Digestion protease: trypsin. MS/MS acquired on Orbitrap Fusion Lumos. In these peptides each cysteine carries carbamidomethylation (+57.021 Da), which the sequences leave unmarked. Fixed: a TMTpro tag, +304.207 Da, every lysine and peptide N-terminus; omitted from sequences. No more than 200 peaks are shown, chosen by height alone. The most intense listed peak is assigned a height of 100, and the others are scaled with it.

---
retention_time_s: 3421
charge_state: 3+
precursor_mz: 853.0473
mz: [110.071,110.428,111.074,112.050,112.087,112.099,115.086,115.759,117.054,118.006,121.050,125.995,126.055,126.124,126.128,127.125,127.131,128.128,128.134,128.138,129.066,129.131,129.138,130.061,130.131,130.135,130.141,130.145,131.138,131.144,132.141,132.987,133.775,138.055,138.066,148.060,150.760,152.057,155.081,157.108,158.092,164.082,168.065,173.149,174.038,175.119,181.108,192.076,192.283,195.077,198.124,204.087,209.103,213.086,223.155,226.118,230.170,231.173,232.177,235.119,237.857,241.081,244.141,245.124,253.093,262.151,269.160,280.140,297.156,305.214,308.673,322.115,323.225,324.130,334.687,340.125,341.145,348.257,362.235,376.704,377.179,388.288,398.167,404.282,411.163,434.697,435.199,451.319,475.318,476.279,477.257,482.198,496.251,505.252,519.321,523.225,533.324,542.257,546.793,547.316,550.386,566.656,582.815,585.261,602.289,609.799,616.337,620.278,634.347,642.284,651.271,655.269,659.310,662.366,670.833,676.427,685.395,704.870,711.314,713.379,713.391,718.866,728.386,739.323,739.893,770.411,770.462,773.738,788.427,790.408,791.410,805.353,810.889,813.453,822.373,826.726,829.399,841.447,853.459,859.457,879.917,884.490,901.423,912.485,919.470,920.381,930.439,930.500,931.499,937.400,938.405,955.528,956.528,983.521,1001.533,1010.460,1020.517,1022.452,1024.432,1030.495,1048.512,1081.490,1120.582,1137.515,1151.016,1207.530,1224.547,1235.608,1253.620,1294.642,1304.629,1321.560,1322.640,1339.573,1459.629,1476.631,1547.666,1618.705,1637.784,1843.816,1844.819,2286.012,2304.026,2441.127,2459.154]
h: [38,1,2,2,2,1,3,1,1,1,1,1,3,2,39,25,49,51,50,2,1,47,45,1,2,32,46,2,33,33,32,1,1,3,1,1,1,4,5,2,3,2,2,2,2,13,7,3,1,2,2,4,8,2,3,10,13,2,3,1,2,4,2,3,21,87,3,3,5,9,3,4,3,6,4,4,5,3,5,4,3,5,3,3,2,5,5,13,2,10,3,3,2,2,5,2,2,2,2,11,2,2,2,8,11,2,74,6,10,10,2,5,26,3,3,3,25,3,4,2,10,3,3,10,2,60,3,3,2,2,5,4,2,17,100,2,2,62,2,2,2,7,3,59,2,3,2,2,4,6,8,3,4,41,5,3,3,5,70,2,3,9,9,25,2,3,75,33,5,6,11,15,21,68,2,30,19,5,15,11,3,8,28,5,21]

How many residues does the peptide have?
Residues: 22.

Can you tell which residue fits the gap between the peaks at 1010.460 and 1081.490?
Subtraction gives 71.030, which matches the residue mass of alanine (A) (71.037).

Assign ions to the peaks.
175.12: y1, 262.15: y2, 377.18: y3, 602.29: y5, 659.31: y6, 822.37: y7, 937.40: y8, 1024.43: y9, 1137.52: y10, 1224.55: y11, 1339.57: y12, 1476.63: y13, 1547.67: y14, 1618.71: y15, 1843.82: y18, 362.24: b1, 476.28: b2, 547.32: b3, 1010.46: b8, 1081.49: b9, 157.11: y1-H2O, 158.09: y1-NH3, 244.14: y2-H2O, 245.12: y2-NH3, 585.26: y5-NH3, 642.28: y6-NH3, 805.35: y7-NH3, 920.38: y8-NH3, 1207.53: y11-NH3, 1321.56: y12-H2O, 616.34: b4-H3PO4, 713.39: b5-H3PO4, 770.41: b6-H3PO4, 841.45: b7-H3PO4, 912.49: b8-H3PO4, 983.52: b9-H3PO4, 1120.58: b10-H3PO4, 1235.61: b11-H3PO4, 1322.64: b12-H3PO4, 1637.78: b15-H3PO4, 519.32: a3, 129.07: int GA, 155.08: int PG, 181.11: int AH-CO, 198.12: int PQ-CO, 209.10: int AH, 226.12: int PQ, 253.09: int HD, 280.14: int AAH, 297.16: int PGAA, 322.12: int HDS-H2O, 324.13: int AHD, 340.13: int HDS, 341.15: int PQD, 398.17: int GPQD, 411.16: int AHDS, 505.25: int PGAAAH, 110.07: imm(H), 112.09: imm(R-NH3), 305.21: tag ion, 126.12: reporter, 126.13: reporter, 127.13: reporter, 127.13: reporter, 128.13: reporter, 128.13: reporter, 128.14: reporter, 129.13: reporter, 129.14: reporter, 130.13: reporter, 130.14: reporter, 130.14: reporter, 130.15: reporter, 131.14: reporter, 131.14: reporter, 132.14: reporter, 111.07: imm(H) isotope, 1844.82: y18 isotope

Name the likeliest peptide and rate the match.
#1 GNAS(+79.97)PGAAAHDSISDYGPQDSR: high, 99%

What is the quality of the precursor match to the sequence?
Calculation gives m/z 853.0474, hence an error of -0.1 ppm.

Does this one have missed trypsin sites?
None present.

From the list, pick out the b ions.
b1, b2, b3, b8 and b9.